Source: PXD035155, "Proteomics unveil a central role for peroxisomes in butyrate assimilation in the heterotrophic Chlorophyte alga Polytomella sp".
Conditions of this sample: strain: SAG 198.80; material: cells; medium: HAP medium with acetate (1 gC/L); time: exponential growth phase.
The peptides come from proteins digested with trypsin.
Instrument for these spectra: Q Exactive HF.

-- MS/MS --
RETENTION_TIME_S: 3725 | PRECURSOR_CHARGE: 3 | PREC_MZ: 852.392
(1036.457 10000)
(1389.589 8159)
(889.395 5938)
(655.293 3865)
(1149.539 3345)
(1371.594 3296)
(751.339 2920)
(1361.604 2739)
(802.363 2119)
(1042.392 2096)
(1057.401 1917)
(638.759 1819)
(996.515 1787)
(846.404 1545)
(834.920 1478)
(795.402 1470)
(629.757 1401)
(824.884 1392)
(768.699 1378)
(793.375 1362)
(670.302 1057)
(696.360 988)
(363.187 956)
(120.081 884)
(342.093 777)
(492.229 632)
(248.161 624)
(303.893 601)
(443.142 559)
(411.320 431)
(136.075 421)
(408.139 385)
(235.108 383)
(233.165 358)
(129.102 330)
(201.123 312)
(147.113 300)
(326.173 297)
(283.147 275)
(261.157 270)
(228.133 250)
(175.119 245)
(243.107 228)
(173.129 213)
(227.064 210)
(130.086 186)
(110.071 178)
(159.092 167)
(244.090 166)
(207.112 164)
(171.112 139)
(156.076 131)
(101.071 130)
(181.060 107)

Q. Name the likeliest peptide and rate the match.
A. QDDSDLDRNFSLLFSFYEDTK - confident

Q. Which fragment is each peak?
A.
a1+ 101.071
F immonium 120.081
y1-H2O+ 129.102
y1-NH3+ 130.086
Y immonium 136.075
y1+ 147.113
internal SL-CO 173.129
internal SL 201.123
internal FS-CO 207.112
b2-NH3+ 227.064
internal LF-CO 233.165
internal FS 235.108
b2+ 244.090
y2+ 248.161
internal LF 261.157
b3-NH3+ 342.093
y3+ 363.187
internal YED 408.139
y4+ 492.229
b11-NH3++ 638.759
y5+ 655.293
y6+ 802.363
b14-H2O++ 824.884
y7+ 889.395
y8+ 1036.457
y9+ 1149.539
b12-NH3+ 1389.589

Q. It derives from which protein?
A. CSN8/PSMD8/EIF3K domain-containing protein (PPAR00522_LOCUS17846, A0A6U0XYY1, Polytomella parva), residues 74 to 94.

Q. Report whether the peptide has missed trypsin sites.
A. Uncut after R8; total 1.